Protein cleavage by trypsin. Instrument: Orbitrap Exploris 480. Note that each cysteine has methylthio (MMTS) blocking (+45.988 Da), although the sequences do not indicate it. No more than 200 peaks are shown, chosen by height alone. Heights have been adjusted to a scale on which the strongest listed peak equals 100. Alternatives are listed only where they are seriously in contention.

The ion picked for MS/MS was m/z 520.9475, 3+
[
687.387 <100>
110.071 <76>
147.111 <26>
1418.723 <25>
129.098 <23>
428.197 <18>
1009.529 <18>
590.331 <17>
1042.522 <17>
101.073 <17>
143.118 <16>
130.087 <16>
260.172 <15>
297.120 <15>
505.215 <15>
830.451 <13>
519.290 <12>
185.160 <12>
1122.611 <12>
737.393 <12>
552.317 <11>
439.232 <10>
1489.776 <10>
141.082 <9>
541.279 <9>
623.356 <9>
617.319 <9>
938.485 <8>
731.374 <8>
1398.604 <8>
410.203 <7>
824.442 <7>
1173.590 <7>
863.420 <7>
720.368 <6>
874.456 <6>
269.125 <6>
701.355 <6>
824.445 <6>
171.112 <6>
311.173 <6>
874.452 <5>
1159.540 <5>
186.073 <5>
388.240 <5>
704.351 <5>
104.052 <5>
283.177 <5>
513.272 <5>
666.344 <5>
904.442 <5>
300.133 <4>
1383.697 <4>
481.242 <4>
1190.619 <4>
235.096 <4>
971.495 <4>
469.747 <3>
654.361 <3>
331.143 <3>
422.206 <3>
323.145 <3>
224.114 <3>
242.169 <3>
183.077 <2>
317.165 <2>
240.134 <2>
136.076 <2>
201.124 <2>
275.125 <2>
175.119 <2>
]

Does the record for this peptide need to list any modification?
Yes. Modification list: dehydration on T3.

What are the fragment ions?
immonium M = 104.05 | immonium H = 110.07 | y_1-NH3+ = 130.09 | a_2+ = 143.12 | y_1+ = 147.11 | b_2+ = 171.11 | int(VT(-h2o)G) = 240.13 | int(T(-h2o)GQ) = 269.13 | a_4+ = 283.18 | b_4+ = 311.17 | int(ANH) = 323.15 | int(AMQ) = 331.14 | b_5-NH3+ = 422.21 | int(PAMQ) = 428.20 | b_5+ = 439.23 | y_8++ = 469.75 | y_4+ = 519.29 | int(PAMQI) = 541.28 | b_6+ = 552.32 | y_5+ = 590.33 | y_11-NH3++ = 617.32 | b_7+ = 623.36 | y_12++ = 654.36 | y_6+ = 687.39 | b_8-NH3+ = 720.37 | b_8+ = 737.39 | y_7+ = 824.45 | b_9+ = 874.45 | y_8+ = 938.49 | b_10+ = 971.50 | y_9+ = 1009.53 | y_10+ = 1122.61 | b_12+ = 1173.59 | y_14+ = 1489.78

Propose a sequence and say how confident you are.
AVT(-h2o)GQLANHPAMQIK, 85%

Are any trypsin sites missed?
No.

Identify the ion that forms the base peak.
Identity of m/z 687.387: y_6+ - the last 6 residues (PAMQIK), charge 1+.

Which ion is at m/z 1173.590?
Ion: b_12+. m/z: 1173.590. Corresponds to the first 12 residues (AVTGQLANHPAM), charge 1+.